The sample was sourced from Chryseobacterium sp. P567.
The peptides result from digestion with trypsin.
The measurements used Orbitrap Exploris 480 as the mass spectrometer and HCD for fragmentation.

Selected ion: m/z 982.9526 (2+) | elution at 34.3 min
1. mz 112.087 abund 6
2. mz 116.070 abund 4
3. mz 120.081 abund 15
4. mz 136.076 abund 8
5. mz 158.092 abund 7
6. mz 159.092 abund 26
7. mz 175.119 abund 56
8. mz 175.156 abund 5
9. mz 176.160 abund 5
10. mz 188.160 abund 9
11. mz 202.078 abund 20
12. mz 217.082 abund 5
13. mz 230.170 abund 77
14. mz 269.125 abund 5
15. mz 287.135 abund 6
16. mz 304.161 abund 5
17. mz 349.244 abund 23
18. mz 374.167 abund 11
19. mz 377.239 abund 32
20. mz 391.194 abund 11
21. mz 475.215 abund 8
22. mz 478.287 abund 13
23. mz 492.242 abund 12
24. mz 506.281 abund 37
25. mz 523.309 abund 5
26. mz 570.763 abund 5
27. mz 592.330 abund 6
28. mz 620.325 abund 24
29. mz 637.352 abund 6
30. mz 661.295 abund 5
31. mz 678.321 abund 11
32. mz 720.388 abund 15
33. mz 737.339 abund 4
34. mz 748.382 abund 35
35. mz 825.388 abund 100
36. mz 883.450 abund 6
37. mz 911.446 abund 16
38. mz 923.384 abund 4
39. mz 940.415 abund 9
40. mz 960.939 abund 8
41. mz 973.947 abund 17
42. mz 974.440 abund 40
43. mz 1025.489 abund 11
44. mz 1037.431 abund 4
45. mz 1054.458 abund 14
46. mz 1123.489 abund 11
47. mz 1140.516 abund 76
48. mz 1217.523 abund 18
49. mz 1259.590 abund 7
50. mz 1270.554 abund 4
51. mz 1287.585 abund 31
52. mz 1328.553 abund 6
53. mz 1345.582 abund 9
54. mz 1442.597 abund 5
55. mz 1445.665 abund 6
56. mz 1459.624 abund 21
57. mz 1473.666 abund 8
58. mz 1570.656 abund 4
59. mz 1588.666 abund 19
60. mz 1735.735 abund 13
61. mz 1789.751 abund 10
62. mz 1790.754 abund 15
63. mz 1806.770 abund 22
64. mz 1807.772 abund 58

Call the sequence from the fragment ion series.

The precursor sits at m/z 982.9526 with charge 2+, so the neutral mass is 1963.891 Da.

In the y series, reading runs from the C-terminus and begins at water plus a proton (19.018):
y1 175.119: +156.101 = R
y2 304.161: +129.042 = E
y3 391.194: +87.033 = S
y4 492.242: +101.048 = T
y5 678.321: +186.079 = W
y6 825.388: +147.067 = F
y7 940.415: +115.027 = D
y8 1054.458: +114.043 = N
y9 1217.523: +163.065 = Y
y10 1345.582: +128.059 = Q
y11 1459.624: +114.042 = N
y12 1588.666: +129.042 = E
Taking the last y ion from MH+ leaves 376.23 = F with the terminal +229.16

The b-ion series, read from the N-terminus, with a start of 1.007 (one proton):
b1 377.239: +376.232 = F with the terminal +229.16
b2 506.281: +129.042 = E
b3 620.325: +114.044 = N
b4 748.382: +128.057 = Q
b5 911.446: +163.064 = Y
b6 1025.489: +114.043 = N
b7 1140.516: +115.027 = D
b8 1287.585: +147.069 = F
b9 1473.666: +186.081 = W

The sequence assigned to this spectrum is (+229.16)-FENQYNDFWTSER, and its computed mass is 1963.890 Da.

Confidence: 0.99
Annotation: {"y(1)": 175.12, "y(2)": 304.16, "y(3)": 391.19, "y(4)": 492.24, "y(5)": 678.32, "y(6)": 825.39, "y(7)": 940.42, "y(8)": 1054.46, "y(9)": 1217.52, "y(10)": 1345.58, "y(11)": 1459.62, "y(12)": 1588.67, "b(1)": 377.24, "b(2)": 506.28, "b(3)": 620.33, "b(4)": 748.38, "b(5)": 911.45, "b(6)": 1025.49, "b(7)": 1140.52, "b(8)": 1287.59, "b(9)": 1473.67, "y(1)-NH3": 158.09, "y(2)-NH3": 287.14, "y(3)-NH3": 374.17, "y(4)-NH3": 475.22, "y(5)-NH3": 661.30, "y(7)-NH3": 923.38, "y(8)-NH3": 1037.43, "y(10)-NH3": 1328.55, "y(11)-NH3": 1442.60, "y(12)-H2O": 1570.66, "b(7)-NH3": 1123.49, "b(8)-NH3": 1270.55, "a(1)": 349.24, "a(2)": 478.29, "a(3)": 592.33, "a(4)": 720.39, "a(5)": 883.45, "a(8)": 1259.59, "a(9)": 1445.67, "precursor-H2O++": 973.95, "precursor-NH3++": 974.44, "internal-SE": 217.08, "R-NH3 immonium": 112.09, "F immonium": 120.08, "Y immonium": 136.08, "W immonium": 159.09, "intact tag": 230.17}